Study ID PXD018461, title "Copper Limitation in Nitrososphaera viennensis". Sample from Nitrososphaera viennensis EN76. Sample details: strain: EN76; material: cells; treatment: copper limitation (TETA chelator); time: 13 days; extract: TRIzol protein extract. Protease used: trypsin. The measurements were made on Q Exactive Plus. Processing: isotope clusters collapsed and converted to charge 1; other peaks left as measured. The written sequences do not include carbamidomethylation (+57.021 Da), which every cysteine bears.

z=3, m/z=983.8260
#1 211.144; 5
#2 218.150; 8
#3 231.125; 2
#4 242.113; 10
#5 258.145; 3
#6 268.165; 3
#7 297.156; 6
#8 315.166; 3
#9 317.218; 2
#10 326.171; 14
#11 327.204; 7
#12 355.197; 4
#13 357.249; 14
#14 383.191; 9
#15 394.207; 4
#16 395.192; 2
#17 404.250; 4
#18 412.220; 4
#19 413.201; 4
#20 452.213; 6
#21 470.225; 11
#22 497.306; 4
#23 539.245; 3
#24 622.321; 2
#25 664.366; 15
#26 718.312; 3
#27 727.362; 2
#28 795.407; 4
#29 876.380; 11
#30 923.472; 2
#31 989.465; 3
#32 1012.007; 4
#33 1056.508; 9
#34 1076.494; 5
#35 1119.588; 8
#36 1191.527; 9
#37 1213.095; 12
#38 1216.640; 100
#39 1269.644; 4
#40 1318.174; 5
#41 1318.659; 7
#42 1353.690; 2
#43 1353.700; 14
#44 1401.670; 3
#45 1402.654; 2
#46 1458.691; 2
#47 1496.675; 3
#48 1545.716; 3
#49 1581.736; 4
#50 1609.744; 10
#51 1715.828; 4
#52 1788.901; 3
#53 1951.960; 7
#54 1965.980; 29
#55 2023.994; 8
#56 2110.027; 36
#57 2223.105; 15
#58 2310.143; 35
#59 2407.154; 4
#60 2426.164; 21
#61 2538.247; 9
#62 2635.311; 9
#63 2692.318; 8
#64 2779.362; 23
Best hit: GISGPLDSISAYCFKHPPVQMPYSVAK 99%
Modified residues: only the fixed ones | Calculated mass: 2948.4565 Da | Precursor error: -0.1 ppm | Matched intensity: 68% | Backbone bonds with an ion: 20 of 26 | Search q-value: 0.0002 | Species: Nitrososphaera viennensis | Precursor neutral mass: 2948.456 Da | Residues whose order the peaks leave open: G1-I2, C13-K15, P18-V19, P22-Y23, A26-K27
Annotated peaks: y2 (218.150), y3 (317.218), y4 (404.250), y6 (664.366), y7 (795.407), y8 (923.472), y10 (1119.588), y11 (1216.640), y12 (1353.700), y15 (1788.901), y16 (1951.960), y17^2+ (1012.007), y18 (2110.027), y19 (2223.105), y20 (2310.143), y21^2+ (1213.095), y22 (2538.247), y22^2+ (1269.644), y23 (2635.311), y24 (2692.318), y25 (2779.362), b3 (258.145), b4 (315.166), b5 (412.220), b8 (727.362), y21-H2O (2407.154), b4-H2O (297.156), b5-H2O (394.207), b7-H2O (622.321), b16-H2O (1715.828), PL internal (211.144), SGP internal (242.113), GPL internal (268.165), PLD internal (326.171), ISGP internal (355.197), GPLD internal (383.191), PLDS internal (413.201)